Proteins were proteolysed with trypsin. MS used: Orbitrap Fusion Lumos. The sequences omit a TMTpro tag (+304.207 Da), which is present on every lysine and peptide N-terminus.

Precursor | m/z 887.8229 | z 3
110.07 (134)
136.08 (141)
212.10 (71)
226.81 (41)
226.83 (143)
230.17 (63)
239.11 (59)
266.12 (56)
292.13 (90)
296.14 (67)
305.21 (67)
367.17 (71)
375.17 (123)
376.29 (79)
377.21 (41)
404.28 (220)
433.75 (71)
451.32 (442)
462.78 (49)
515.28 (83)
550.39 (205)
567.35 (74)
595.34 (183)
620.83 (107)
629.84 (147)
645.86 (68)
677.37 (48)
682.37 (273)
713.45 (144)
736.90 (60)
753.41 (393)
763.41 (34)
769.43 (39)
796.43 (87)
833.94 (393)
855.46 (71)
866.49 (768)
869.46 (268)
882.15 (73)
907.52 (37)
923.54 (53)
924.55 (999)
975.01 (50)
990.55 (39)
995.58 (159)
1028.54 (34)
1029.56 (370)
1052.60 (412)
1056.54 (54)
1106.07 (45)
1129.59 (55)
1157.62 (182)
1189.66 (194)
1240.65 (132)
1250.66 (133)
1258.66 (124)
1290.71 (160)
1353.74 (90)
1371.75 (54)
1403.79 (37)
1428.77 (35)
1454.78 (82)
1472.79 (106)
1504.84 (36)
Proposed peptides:
1) VYDALYQTITHGAPNYVK - 0.99
Mods: only the fixed ones
Formula: C111[13C]14H191N25[15N]4O34
Calculated monoisotopic mass: 2660.4459 Da
Intensity explained: 87%
Neutral mass: 2660.447 Da
Order not fixed by the main ion series: P14-N15
Peak assignments: y5 924.55, b5 866.49, y1 451.32, y7 1052.60, b12²⁺ 833.94, b4 753.41, b6 1029.56, b3 682.37, b13²⁺ 869.46, b1 404.28, y2 550.39, y8 1189.66, y8²⁺ 595.34, b7 1157.62, y9 1290.71, y6 995.58, y3 713.45, immonium Y 136.08, immonium H 110.07, b8-H2O 1240.65, b8 1258.66, int PNY 375.17, b10 1472.79, int YQ 292.13, b9-H2O 1353.74, b11-H2O²⁺ 796.43, b10-H2O 1454.78, a1 376.29, b2 567.35, precursor-NH3³⁺ 882.15, int PN 212.10, int THGA 367.17, y9²⁺ 645.86, cleaved tag 305.21, int THG 296.14, int TH 239.11, int HGA 266.12, y17²⁺ 1129.59, b16²⁺ 1056.54, b9 1371.75, b15²⁺ 975.01, y5²⁺ 462.78, b17²⁺ 1106.07, y15²⁺ 990.55, y5-NH3 907.52, y10 1403.79, y11 1504.84